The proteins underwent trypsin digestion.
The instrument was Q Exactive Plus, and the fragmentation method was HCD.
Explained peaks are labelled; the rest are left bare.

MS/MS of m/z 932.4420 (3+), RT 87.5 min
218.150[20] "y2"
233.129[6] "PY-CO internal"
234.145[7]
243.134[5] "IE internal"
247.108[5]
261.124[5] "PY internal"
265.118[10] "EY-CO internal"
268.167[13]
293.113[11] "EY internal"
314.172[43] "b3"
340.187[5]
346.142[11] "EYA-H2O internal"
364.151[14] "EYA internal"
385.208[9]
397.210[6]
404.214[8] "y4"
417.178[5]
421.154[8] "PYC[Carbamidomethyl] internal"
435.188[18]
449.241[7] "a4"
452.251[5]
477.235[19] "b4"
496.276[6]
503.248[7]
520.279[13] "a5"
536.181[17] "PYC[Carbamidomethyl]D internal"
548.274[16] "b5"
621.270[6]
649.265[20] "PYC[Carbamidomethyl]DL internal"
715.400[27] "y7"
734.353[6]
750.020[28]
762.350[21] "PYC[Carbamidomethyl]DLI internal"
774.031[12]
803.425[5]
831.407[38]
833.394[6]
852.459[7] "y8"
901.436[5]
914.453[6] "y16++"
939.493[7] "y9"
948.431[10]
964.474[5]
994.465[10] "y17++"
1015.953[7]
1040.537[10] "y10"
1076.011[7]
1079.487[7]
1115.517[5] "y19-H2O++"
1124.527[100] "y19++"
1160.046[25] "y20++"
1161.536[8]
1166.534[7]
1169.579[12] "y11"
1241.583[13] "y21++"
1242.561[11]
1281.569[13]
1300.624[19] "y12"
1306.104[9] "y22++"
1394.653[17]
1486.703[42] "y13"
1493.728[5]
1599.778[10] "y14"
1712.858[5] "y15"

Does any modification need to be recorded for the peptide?
Yes. Modification list: carbamidomethylation on C8.

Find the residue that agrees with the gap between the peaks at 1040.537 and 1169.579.
Subtraction gives 129.042, which matches the residue mass of glutamate (E) (129.043).

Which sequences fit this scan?
AIEYAPYC[Carbamidomethyl]DLIWMETSHPTIADAK [99%]